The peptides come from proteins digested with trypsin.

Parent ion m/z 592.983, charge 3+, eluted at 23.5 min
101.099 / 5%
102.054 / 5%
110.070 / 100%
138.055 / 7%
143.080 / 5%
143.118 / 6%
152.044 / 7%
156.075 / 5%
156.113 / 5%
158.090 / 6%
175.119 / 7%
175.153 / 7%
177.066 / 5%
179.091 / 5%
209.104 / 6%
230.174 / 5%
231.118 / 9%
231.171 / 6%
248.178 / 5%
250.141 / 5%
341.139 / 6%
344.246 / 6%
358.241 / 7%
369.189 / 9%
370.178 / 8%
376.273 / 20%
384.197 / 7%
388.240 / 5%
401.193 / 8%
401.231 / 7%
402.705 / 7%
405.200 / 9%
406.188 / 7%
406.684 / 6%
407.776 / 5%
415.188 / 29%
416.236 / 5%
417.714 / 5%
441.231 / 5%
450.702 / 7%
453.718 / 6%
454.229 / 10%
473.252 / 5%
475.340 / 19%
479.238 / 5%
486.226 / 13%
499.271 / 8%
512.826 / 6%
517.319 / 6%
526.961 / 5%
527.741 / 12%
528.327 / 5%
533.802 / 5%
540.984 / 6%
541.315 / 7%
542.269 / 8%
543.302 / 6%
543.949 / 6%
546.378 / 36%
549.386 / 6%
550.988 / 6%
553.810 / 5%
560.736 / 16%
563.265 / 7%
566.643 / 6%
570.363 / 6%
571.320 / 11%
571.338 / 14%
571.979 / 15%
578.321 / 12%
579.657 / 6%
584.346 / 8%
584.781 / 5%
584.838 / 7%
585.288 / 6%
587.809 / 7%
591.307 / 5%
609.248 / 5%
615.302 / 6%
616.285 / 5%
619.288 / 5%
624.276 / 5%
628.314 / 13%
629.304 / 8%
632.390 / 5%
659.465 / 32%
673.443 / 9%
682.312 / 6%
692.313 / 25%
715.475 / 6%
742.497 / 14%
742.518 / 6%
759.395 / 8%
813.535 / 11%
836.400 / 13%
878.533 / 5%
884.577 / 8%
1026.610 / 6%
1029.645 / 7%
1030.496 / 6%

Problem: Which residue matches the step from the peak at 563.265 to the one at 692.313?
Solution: The gap comes to 129.048. The residue that fits is glutamate (E), residue mass 129.043.

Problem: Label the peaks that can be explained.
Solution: 376.273 [y1]; 475.340 [y2]; 546.378 [y3]; 659.465 [y4]; 416.236 [b2]; 563.265 [b3]; 692.313 [b4]; 415.188 [b5++]; 450.702 [b6++]; 486.226 [b7++]; 616.285 [b9++]; 742.497 [y5-CH4SO]; 813.535 [y6-CH4SO]; 884.577 [y7-CH4SO]; 499.271 [b3-CH4SO]; 628.314 [b4-CH4SO]; 406.188 [b5-H2O++]; 388.240 [a2]; 102.054 [immonium E]; 110.070 [immonium H]

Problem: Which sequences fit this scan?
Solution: [TMT6plex]-DAM[Oxidation]EHAAM[Oxidation]LAVK[TMT6plex]
Conf.: near certain, 99%

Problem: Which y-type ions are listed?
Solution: y1, y2, y3 and y4.

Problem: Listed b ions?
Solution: b2, b3, b4, b5, b6, b7 and b9.

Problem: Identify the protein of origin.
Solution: 26S proteasome regulatory subunit (HaLaN_14079, A0A699Z5R5, Haematococcus lacustris), residues 62 to 73 (other genes whose proteins hold it: 1).

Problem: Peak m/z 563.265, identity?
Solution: m/z 563.265 is labelled b3, which refers to the first 3 residues (DAM), charge 1+.